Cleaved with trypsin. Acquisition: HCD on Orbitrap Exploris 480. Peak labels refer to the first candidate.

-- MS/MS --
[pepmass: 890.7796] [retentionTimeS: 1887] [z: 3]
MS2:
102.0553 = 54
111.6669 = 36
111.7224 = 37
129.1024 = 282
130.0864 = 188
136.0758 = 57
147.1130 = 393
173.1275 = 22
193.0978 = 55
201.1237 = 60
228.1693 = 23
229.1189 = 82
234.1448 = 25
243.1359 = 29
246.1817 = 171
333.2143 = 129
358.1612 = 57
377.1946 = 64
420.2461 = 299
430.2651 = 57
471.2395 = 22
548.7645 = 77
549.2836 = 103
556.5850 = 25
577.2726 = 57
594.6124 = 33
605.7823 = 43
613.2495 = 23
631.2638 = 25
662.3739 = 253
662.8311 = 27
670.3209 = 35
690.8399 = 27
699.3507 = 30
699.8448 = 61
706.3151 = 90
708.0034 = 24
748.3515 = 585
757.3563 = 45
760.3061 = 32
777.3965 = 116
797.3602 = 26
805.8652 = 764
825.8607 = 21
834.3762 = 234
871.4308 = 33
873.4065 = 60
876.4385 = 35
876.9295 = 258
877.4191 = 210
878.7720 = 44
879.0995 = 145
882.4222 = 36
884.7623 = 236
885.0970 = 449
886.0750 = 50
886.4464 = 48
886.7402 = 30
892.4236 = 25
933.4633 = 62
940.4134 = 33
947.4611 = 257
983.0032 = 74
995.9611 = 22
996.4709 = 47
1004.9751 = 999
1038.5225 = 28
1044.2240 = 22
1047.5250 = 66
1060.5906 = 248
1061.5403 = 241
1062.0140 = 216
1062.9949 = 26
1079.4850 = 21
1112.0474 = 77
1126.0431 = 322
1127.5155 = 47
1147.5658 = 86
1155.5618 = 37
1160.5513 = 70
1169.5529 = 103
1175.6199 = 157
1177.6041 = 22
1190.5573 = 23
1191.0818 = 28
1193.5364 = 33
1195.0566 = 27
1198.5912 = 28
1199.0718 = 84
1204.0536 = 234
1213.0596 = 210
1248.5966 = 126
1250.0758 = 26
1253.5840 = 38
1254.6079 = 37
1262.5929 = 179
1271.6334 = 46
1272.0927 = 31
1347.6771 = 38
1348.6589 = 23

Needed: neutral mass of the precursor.
2669.317 Da. Working: subtract the proton mass 1.00728 from the m/z, then multiply by 3.

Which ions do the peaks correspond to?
{"y1 +K": 147.1130, "y2 +V": 246.1817, "y3 +S": 333.2143, "y4 +S": 420.2461, "y5 +E": 549.2836, "y6 +L": 662.3739, "y7 +D": 777.3965, "y10 +GLI": 1060.5906, "y11 +D": 1175.6199, "y13 +GD": 1347.6771, "y18 2+": 983.0032, "y19 2+ +E": 1047.5250, "y20 2+ +E": 1112.0474, "y21 2+ +A": 1147.5658, "b3 +GYR": 377.1946, "b5 +AE": 577.2726, "b6 +E": 706.3151, "b8 +AY": 940.4134, "b9 2+ +R": 548.7645, "b10 2+ +N": 605.7823, "b12 2+ +LG": 690.8399, "b13 2+ +D": 748.3515, "b14 2+ +D": 805.8652, "b15 2+ +G": 834.3762, "b17 2+ +LI": 947.4611, "b18 2+ +D": 1004.9751, "b20 2+ +LE": 1126.0431, "b21 2+ +S": 1169.5529, "b22 2+ +S": 1213.0596, "b23 2+ +V": 1262.5929, "y1-H2O": 129.1024, "y1-NH3": 130.0864, "y2-H2O": 228.1693, "y19-H2O 2+": 1038.5225, "b9-NH3": 1079.4850, "b10-NH3": 1193.5364, "b15-NH3 2+": 825.8607, "b18-H2O 2+": 995.9611, "b21-H2O 2+": 1160.5513, "b22-H2O 2+": 1204.0536, "a2": 193.0978, "parent-H2O 3+": 884.7623, "parent-NH3 3+": 885.0970, "internal-ID-CO": 201.1237, "internal-ID": 229.1189, "internal-LE": 243.1359, "internal-DLE": 358.1612, "immonium E": 102.0553, "immonium Y": 136.0758, "b18-H2O 2+ isotope": 996.4709}

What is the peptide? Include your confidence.
GYRAEEAYRNLGDDGLIDLESSVK
Match probability: 0.99

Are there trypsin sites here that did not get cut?
Missed sites: 2, after R3 and R9.

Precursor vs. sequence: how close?
Expected m/z 890.7717; deviation +8.9 ppm.

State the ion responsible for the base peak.
You are looking at b18 2+ at m/z 1004.9751, which corresponds to the first 18 residues (GYRAEEAYRNLGDDGLID), charge 2+.

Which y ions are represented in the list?
y1, y2, y3, y4, y5, y6, y7, y10, y11, y13, y18, y19, y20 and y21.